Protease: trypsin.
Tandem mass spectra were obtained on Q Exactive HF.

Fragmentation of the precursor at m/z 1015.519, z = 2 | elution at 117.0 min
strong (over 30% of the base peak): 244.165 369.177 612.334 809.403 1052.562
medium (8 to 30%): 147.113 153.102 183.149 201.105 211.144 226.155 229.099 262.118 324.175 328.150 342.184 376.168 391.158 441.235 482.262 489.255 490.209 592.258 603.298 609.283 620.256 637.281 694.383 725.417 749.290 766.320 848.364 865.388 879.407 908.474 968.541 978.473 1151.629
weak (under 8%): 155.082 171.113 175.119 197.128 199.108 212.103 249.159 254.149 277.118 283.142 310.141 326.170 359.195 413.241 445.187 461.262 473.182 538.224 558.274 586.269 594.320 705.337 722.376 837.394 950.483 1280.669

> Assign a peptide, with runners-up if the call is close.
1. IPMFNFEVPTELPGVDPK	near certain, 99%

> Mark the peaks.
y1 at 147.11, y2 at 244.17, y3 at 359.20, y6 at 612.33, y7 at 725.42, y10 at 1052.56, y11 at 1151.63, y12 at 1280.67, b2 at 211.14, b3 at 342.18, b4 at 489.26, b5 at 603.30, b7 at 879.41, b8 at 978.47, y2-H2O at 226.16, y4-NH3 at 441.24, y6-H2O at 594.32, b3-H2O at 324.18, b5-NH3 at 586.27, a2 at 183.15, a8 at 950.48, PG internal at 155.08, PT-CO internal at 171.11, VP internal at 197.13, PT internal at 199.11, PM-CO internal at 201.11, PM internal at 229.10, PGV internal at 254.15, FN internal at 262.12, FE internal at 277.12, PTE-H2O internal at 310.14, EVP internal at 326.17, PTE internal at 328.15, PGVD internal at 369.18, PMF internal at 376.17, NFE internal at 391.16, PMFN internal at 490.21, PMFNF internal at 637.28, PMFNFE internal at 766.32

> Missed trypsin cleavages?
Missed sites: 0.

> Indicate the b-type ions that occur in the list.
b2, b3, b4, b5, b7 and b8.

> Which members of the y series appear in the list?
y1, y2, y3, y6, y7, y10, y11 and y12.

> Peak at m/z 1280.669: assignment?
m/z 1280.669, ion y12, the last 12 residues (EVPTELPGVDPK), charge 1+.